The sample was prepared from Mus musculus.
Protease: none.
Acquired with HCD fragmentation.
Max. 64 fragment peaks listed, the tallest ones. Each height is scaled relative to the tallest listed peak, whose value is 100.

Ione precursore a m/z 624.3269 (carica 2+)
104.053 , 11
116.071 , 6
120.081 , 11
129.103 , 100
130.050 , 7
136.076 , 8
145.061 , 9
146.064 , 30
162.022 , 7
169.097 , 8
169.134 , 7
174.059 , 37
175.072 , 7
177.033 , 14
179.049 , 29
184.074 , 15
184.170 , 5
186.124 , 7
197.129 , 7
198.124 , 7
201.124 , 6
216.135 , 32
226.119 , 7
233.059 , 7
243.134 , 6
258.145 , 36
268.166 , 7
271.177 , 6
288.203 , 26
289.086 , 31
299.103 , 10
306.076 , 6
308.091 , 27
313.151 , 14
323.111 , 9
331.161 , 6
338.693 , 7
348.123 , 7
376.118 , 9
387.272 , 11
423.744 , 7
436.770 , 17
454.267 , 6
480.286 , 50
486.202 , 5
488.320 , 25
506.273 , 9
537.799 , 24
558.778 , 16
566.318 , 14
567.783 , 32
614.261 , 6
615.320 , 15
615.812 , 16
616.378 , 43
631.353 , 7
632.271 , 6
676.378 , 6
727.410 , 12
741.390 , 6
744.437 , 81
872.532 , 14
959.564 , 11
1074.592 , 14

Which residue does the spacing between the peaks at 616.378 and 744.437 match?
With a residue mass of 128.059, glutamine (Q) matches the gap of 128.059.

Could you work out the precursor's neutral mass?
1246.639 Da, i.e. (m/z − 1.00728) × 2.

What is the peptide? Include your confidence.
[Acetyl]-MDSKQQTVRL 99%

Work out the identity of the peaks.
288.203 [y2 +RL]; 387.272 [y3 +V]; 488.320 [y4 +T]; 616.378 [y5 +Q]; 744.437 [y6 +Q]; 872.532 [y7 +K]; 436.770 [y7++]; 959.564 [y8 +S]; 480.286 [y8++]; 1074.592 [y9 +D]; 537.799 [y9++]; 174.059 [b1 +[Acetyl]-M]; 289.086 [b2 +D]; 376.118 [b3 +S]; 632.271 [b5 +KQ]; 558.778 [b9++]; 271.177 [y2-NH3]; 727.410 [y6-NH3]; 486.202 [b4-H2O]; 614.261 [b5-H2O]; 146.064 [a1]; 348.123 [a3]; 615.320 [precursor-H2O++]; 615.812 [precursor-NH3++]; 198.124 [internal SK-H2O]; 201.124 [internal TV]; 216.135 [internal SK]; 313.151 [internal DSK-H2O]; 331.161 [internal DSK]; 104.053 [imm M]

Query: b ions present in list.
b1, b2, b3, b5 and b9.

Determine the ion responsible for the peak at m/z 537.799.
The ion y9++ gives the peak at m/z 537.799; it corresponds to the last 9 residues (DSKQQTVRL), charge 2+.

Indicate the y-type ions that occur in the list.
y2, y3, y4, y5, y6, y7, y8 and y9.

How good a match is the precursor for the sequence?
m/z calculated: 624.3243. Resulting error: +4.2 ppm.